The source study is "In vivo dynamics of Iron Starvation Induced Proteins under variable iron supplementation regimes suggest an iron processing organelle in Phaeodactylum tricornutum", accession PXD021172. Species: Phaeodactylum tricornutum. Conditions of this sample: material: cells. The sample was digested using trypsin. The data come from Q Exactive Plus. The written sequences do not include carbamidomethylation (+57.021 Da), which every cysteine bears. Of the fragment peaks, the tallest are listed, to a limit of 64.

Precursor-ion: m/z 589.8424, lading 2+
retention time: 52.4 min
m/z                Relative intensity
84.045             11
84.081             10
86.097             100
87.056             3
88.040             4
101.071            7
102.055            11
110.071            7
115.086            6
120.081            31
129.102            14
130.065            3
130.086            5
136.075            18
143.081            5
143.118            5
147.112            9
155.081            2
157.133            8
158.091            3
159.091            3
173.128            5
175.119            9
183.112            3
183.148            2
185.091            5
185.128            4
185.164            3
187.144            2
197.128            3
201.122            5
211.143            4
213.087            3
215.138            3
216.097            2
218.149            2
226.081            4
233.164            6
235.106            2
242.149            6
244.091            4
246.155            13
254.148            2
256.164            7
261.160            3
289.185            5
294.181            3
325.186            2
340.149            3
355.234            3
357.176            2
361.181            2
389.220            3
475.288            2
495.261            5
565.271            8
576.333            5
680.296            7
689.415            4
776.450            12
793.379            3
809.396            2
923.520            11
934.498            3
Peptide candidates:
#1 AAIFSLTSVAAK (prob. 0.99)
Mods: none; Formula: C54H91N13O16; Error: -0.4 ppm; Matched intensity: 60%; Protein match: Uncharacterized protein (PTTT1_LOCUS44471, A0A8J9XBA4); Protein's organism: Phaeodactylum tricornutum; Measured neutral mass: 1177.670 Da
Labelled peaks: 86.097 = imm L/I | 120.081 = imm F | 129.102 = y1-H2O | 776.450 = y8 | 923.520 = y9 | 84.081 = imm K-NH3 | 147.112 = y1 | 157.133 = int AI-CO | 256.164 = b3 | 233.164 = int IF-CO | 115.086 = a2 | 242.149 = int VAA | 576.333 = y6 | 130.086 = y1-NH3 | 143.081 = b2 | 201.122 = y2-NH3 | 289.185 = y3 | 185.128 = int AI | 689.415 = y7 | 197.128 = int LT-H2O | 215.138 = int LT | 261.160 = int IF | 235.106 = int FS | 218.149 = y2 | 475.288 = y5 | 187.144 = int LT-CO